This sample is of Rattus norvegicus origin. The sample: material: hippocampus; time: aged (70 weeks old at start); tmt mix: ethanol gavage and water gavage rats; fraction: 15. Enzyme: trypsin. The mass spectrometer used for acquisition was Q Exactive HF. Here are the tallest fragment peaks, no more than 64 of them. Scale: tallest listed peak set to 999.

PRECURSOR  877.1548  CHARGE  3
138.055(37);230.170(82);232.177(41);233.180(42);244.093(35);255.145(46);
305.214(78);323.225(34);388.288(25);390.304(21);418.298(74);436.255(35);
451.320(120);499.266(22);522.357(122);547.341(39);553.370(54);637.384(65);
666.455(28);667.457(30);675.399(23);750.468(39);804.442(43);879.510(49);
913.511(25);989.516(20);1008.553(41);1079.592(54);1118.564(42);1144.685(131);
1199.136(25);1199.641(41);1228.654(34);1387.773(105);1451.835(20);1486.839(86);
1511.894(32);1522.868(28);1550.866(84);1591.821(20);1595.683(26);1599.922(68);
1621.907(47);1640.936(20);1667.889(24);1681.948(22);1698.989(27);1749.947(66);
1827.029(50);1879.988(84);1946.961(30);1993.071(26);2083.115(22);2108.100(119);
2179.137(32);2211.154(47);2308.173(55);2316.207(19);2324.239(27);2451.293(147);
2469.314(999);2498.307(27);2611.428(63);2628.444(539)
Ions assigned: whole tag (305.214), a1 (390.304), b1 (418.298), y1 (451.320), y2 (522.357), b2 (547.341), y3 (637.384), b3 (675.399), y4 (750.468), b4 (804.442), y5 (879.510), y11 2+ (913.511), b6 (989.516), y6 (1008.553), y7 (1079.592), b7 (1118.564), y8 (1511.894), a8 (1522.868), b8 (1550.866), b9 (1621.907), y9 (1640.936), b11 (1879.988), b12 (1993.071), y13 (2083.115), b13 (2108.100), b14 (2179.137)
Putative peptide: (tmtpro)-IEQEANEK(tmtpro)AEEIDAK(tmtpro)
Certainty: 99%
Elemental formula: C95[13C]21H192N22[15N]6O39 | Intensity explained: 30% | Backbone bonds with an ion: 13 of 14 | Stretches of unproven order: A5-N6